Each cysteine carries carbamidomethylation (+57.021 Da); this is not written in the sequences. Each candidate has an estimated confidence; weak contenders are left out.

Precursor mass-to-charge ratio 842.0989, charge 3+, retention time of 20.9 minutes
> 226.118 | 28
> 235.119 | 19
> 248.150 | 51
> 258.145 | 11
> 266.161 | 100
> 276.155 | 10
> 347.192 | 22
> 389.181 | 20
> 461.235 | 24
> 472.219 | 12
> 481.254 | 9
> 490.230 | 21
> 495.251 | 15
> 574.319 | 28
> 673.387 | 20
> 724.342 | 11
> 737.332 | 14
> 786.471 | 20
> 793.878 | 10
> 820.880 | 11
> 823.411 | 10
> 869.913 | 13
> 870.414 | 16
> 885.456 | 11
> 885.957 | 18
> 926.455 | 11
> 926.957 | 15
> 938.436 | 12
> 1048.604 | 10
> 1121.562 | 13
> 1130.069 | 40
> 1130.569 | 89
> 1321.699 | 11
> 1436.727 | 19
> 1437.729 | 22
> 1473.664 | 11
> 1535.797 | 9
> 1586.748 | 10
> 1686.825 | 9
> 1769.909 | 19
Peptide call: HKPQYTPHVDTGDYVIVLNAEK - very high
Mods: none
Chemical formula: C114H174N30O35
Calculated mass: 2523.2758 Da
Error: -0.4 ppm
Share of listed intensity explained: 87%
Protein: Large ribosomal subunit protein uL13 (rplM, A3DGC5)
Protein's organism: Acetivibrio thermocellus
Precursor neutral mass: 2523.275 Da
Order not shown by the fragments: H1-K2, P3-T6, P7-H8, T11-D13, Y14-V15, E21-K22
Fragment matches:
266.161 b(2)
1130.569 y(20)^2+ isotope
248.150 b(2)-H2O
1130.069 y(20)^2+
574.319 y(5)
226.118 int. PQ
461.235 y(4)
1437.729 y(13) isotope
347.192 y(3)
490.230 int. PQYT
673.387 y(6)
786.471 y(7)
389.181 int. PQY
1436.727 y(13)
1769.909 y(16)
235.119 int. PH
885.957 y(16)^2+ isotope
870.414 b(15)^2+ isotope
495.251 b(8)^2+
926.957 b(16)^2+ isotope
869.913 b(15)^2+
1121.562 y(20)-NH3^2+
1321.699 y(12)
926.455 b(16)^2+
885.456 y(16)^2+
724.342 int. PQYTPH
258.145 y(2)-H2O
1048.604 y(9)
276.155 y(2)
1535.797 y(14)

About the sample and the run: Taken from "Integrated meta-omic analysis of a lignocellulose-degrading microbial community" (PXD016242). Sample conditions: organism: SEM1b microbial consortium (Ruminiclostridium thermocellum, Coprothermobacter proteolyticus, Methanothermobacter thermautotrophicus and others); material: cells from culture; medium: spruce cellulose medium; time: 13 h. The peptides come from proteins digested with trypsin. MS instrument: Q Exactive | fragmentation: HCD.